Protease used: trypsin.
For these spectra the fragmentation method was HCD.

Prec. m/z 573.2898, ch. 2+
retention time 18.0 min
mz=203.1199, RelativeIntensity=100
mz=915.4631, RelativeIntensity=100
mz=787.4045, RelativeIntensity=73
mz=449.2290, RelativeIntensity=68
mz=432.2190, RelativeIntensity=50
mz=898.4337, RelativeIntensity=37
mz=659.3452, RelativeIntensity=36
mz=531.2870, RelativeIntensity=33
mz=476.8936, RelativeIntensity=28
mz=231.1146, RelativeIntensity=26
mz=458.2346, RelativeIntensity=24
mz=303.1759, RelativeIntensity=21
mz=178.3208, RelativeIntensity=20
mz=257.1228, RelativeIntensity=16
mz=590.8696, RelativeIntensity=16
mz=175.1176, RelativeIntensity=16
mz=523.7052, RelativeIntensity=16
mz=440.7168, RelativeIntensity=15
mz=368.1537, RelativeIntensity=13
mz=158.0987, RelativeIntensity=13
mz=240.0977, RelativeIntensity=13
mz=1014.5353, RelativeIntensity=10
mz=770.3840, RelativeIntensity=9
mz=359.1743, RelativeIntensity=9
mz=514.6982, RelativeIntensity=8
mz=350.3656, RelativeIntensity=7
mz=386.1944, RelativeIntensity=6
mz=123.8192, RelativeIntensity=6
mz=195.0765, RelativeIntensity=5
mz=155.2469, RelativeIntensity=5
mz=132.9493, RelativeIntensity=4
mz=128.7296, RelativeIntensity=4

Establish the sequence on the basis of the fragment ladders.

Neutral precursor mass: 1144.565 Da, from m/z 573.2898 at charge 2+.

y ions in order from the C-terminus, measured from water plus a proton (19.018):
y1 175.1176: +156.0998 = R
y2 303.1759: +128.0583 = Q
y3 432.2190: +129.0431 = E
y4 531.2870: +99.0680 = V
y5 659.3452: +128.0582 = Q
y6 787.4045: +128.0593 = Q
y7 915.4631: +128.0586 = Q
y8 1014.5353: +99.0722 = V
From: last y ion; to: whole peptide (MH+); difference: 131.04 = M

b series, reading in from the N-terminus, initial value a proton (1.007):
b2 231.1146: +230.1073 = a gap that may be E + T, or M + V (this step gives no order)
b3 359.1743: +128.0597 = Q

Match: MVQQQVEQR, calculated mass 1144.566 Da.

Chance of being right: 99%
Identified fragments:
ion	m/z
a2	203.1199
y7	915.4631
y6	787.4045
y7-H2O 2+	449.2290
y3	432.2190
y7-NH3	898.4337
y5	659.3452
y4	531.2870
b2	231.1146
y7 2+	458.2346
y2	303.1759
int. QQ	257.1228
y1	175.1176
y8	1014.5353
y6-NH3	770.3840
b3	359.1743